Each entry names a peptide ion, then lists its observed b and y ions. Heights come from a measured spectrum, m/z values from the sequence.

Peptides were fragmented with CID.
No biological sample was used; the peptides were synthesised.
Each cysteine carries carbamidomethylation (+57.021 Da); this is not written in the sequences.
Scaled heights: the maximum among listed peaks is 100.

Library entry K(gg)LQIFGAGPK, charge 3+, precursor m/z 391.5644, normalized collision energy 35
186.6157 | 1.0 y4^2+
215.1264 | 3.0 y5^2+
244.1656 | 2.0 y2
288.6606 | 41.0 y6^2+
299.1896 | 15.0 b4^2+
301.1870 | 12.0 y3
345.2027 | 18.0 y7^2+
356.2292 | 29.0 b2
372.2242 | 58.0 y4
401.2345 | 4.0 b6^2+
409.2320 | 9.0 y8^2+
429.2456 | 100.0 y5
436.7531 | 9.0 b7^2+
465.2638 | 1.0 b8^2+
465.7740 | 2.0 y9^2+
484.2878 | 40.0 b3
576.3140 | 60.0 y6
597.3719 | 38.0 b4
689.3981 | 30.0 y7
744.4403 | 2.0 b5

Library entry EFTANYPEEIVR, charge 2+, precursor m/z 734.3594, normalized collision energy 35
274.1874 | 5.0 y2
277.1183 | 2.0 b2
378.1660 | 2.0 b3
387.2714 | 5.0 y3
449.2031 | 2.0 b4
516.3140 | 7.0 y4
563.2460 | 7.0 b5
596.3038 | 10.0 y10^2+
645.3566 | 2.0 y5
726.3093 | 8.0 b6
742.4094 | 100.0 y6
905.4727 | 34.0 y7
1019.5156 | 25.0 y8
1090.5527 | 8.0 y9
1191.6005 | 6.0 y10
1194.5314 | 1.0 b10
1293.5997 | 3.0 b11

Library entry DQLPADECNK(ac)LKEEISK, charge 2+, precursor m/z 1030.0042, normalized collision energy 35
347.2289 | 2.0 y3
357.1768 | 3.0 b3
476.2715 | 3.0 y4
605.3141 | 7.0 y5
640.2937 | 2.0 b6
710.3610 | 5.0 y11^2+
733.4091 | 8.0 y6
767.8745 | 5.0 y12^2+
769.3363 | 2.0 b7
792.3721 | 2.0 b13^2+
803.3931 | 1.0 y13^2+
846.4931 | 6.0 y7
851.9194 | 100.0 y14^2+
856.8934 | 3.0 b14^2+
908.4615 | 24.0 y15^2+
913.4355 | 3.0 b15^2+
929.3669 | 2.0 b8
956.9515 | 2.0 b16^2+
972.4908 | 27.0 y16^2+
1016.5986 | 2.0 y8
1130.6416 | 3.0 y9
1213.5154 | 2.0 b10
1290.6722 | 9.0 y10
1326.5995 | 5.0 b11
1419.7148 | 19.0 y11
1454.6945 | 2.0 b12
1534.7417 | 4.0 y12
1583.7369 | 3.0 b13
1605.7788 | 1.0 y13
1702.8317 | 19.0 y14
1712.7795 | 6.0 b14
1825.8636 | 5.0 b15

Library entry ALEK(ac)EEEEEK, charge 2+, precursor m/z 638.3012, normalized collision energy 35
185.1284 | 3.0 b2
276.1554 | 11.0 y2
314.1711 | 9.0 b3
332.1452 | 1.0 y5^2+
371.6845 | 4.0 b6^2+
405.1980 | 14.0 y3
436.2058 | 1.0 b7^2+
481.7193 | 8.0 y7^2+
484.2766 | 26.0 b4
500.7271 | 3.0 b8^2+
534.2406 | 28.0 y4
546.2406 | 100.0 y8^2+
565.2484 | 7.0 b9^2+
602.7826 | 26.0 y9^2+
613.3192 | 30.0 b5
663.2832 | 41.0 y5
742.3618 | 15.0 b6
792.3257 | 72.0 y6
871.4044 | 17.0 b7
962.4313 | 54.0 y7
1000.4470 | 15.0 b8
1091.4739 | 44.0 y8
1129.4895 | 21.0 b9

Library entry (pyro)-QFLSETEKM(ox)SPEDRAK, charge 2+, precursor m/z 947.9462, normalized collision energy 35
372.1918 | 23.0 b3
374.2510 | 55.0 y3
459.2238 | 22.0 b4
473.7295 | 6.0 b8^2+
475.2240 | 13.0 y8^2+
489.2780 | 43.0 y4
539.2715 | 9.0 y9^2+
547.2471 | 3.0 b9^2+
588.2664 | 17.0 b5
590.7632 | 10.0 b10^2+
603.7928 | 5.0 y10^2+
618.3206 | 8.0 y5
639.2896 | 4.0 b11^2+
654.3167 | 31.0 y11^2+
689.3141 | 97.0 b6
703.8109 | 10.0 b12^2+
715.3734 | 82.0 y6
718.8380 | 18.0 y12^2+
761.3243 | 7.0 b13^2+
762.3539 | 30.0 y13^2+
802.4053 | 100.0 y7
818.3567 | 29.0 b7
839.3749 | 25.0 b14^2+
874.8934 | 73.0 b15^2+
892.4302 | 10.0 y15^2+
949.4407 | 6.0 y8
1077.5358 | 55.0 y9
1093.4871 | 21.0 b9
1180.5190 | 19.0 b10
1206.5784 | 55.0 y10
1277.5718 | 7.0 b11
1307.6260 | 30.0 y11
1406.6144 | 16.0 b12
1436.6686 | 3.0 y12
1521.6414 | 65.0 b13
1523.7006 | 1.0 y13
1748.7795 | 3.0 b15

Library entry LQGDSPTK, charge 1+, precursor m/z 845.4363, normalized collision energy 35
248.1605 | 4.0 y2
299.1714 | 2.0 b3
345.2133 | 66.0 y3
414.1983 | 21.0 b4
432.2453 | 100.0 y4
501.2303 | 8.0 b5
547.2722 | 8.0 y5
598.2831 | 4.0 b6
604.2937 | 72.0 y6
699.3308 | 18.0 b7
732.3522 | 8.0 y7

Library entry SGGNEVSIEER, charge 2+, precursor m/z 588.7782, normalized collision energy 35
175.1190 | 1.0 y1
304.1616 | 9.0 y2
316.1252 | 5.0 b4
433.2041 | 29.0 y3
445.1678 | 16.0 b5
488.2407 | 2.0 y8^2+
516.7515 | 6.0 y9^2+
544.2361 | 24.0 b6
545.2622 | 6.0 y10^2+
546.2882 | 15.0 y4
631.2682 | 3.0 b7
633.3203 | 100.0 y5
732.3887 | 53.0 y6
744.3522 | 5.0 b8
861.4312 | 14.0 y7
873.3948 | 4.0 b9
975.4742 | 2.0 y8
1002.4374 | 2.0 b10
1032.4956 | 1.0 y9

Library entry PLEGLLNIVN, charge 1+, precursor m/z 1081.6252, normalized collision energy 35
340.1867 | 2.0 b3
397.2082 | 3.0 b4
510.2922 | 13.0 b5
623.3763 | 30.0 b6
685.4243 | 2.0 y6
737.4192 | 24.0 b7
742.4457 | 3.0 y7
850.5033 | 100.0 b8
871.4883 | 2.0 y8
949.5717 | 67.0 b9

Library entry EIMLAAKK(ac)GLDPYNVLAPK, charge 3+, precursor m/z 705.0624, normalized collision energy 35
243.1339 | 6.0 b2
244.1656 | 13.0 y2
315.2027 | 19.0 y3
374.1744 | 8.0 b3
402.7343 | 1.0 y7^2+
428.2867 | 6.0 y4
451.2607 | 68.0 y8^2+
464.2702 | 2.0 b8^2+
487.2585 | 6.0 b4
492.7810 | 9.0 b9^2+
508.7742 | 36.0 y9^2+
527.3552 | 4.0 y5
549.3230 | 22.0 b10^2+
558.2956 | 9.0 b5
565.3162 | 4.0 y10^2+
593.8270 | 3.0 y11^2+
606.8365 | 53.0 b11^2+
629.3327 | 10.0 b6
641.3981 | 13.0 y6
655.3629 | 16.0 b12^2+
678.8797 | 6.0 y12^2+
736.8945 | 2.0 b13^2+
742.9272 | 34.0 y13^2+
757.4277 | 1.0 b7
778.4457 | 76.0 y14^2+
793.9160 | 3.0 b14^2+
804.4614 | 7.0 y7
813.9643 | 100.0 y15^2+
843.4502 | 18.0 b15^2+
870.5063 | 43.0 y16^2+
899.9922 | 37.0 b16^2+
901.5142 | 91.0 y8
927.5332 | 9.0 b8
935.5108 | 83.0 b17^2+
984.0372 | 3.0 b18^2+
984.5547 | 11.0 b9
992.5686 | 2.0 y18^2+
1016.5411 | 49.0 y9
1097.6387 | 11.0 b10
1129.6252 | 3.0 y10
1186.6466 | 2.0 y11
1212.6656 | 18.0 b11

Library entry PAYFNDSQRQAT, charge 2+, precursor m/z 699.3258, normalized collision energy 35
332.1605 | 9.0 b3
475.2623 | 9.0 y4
479.2289 | 4.0 b4
533.7493 | 2.0 y9^2+
540.2489 | 8.0 b9^2+
593.2719 | 3.0 b5
603.3209 | 4.0 y5
604.2782 | 43.0 b10^2+
615.2809 | 6.0 y10^2+
639.7968 | 100.0 b11^2+
650.7994 | 1.0 y11^2+
690.3529 | 25.0 y6
708.2988 | 8.0 b6
805.3799 | 10.0 y7
919.4228 | 23.0 y8
923.3893 | 3.0 b8
1066.4912 | 19.0 y9
1079.4905 | 8.0 b9
1207.5491 | 1.0 b10
1229.5546 | 14.0 y10
1300.5917 | 3.0 y11

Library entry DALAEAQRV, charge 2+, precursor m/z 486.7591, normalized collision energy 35
187.0713 | 11.0 b2
274.1874 | 14.0 y2
300.1554 | 35.0 b3
301.6665 | 5.0 y5^2+
337.1850 | 1.0 y6^2+
371.1925 | 32.0 b4
393.7271 | 24.0 y7^2+
402.2459 | 17.0 y3
428.2196 | 100.0 b8^2+
473.2831 | 32.0 y4
500.2351 | 16.0 b5
571.2722 | 12.0 b6
602.3256 | 48.0 y5
673.3628 | 62.0 y6
699.3308 | 10.0 b7
786.4468 | 6.0 y7
855.4319 | 7.0 b8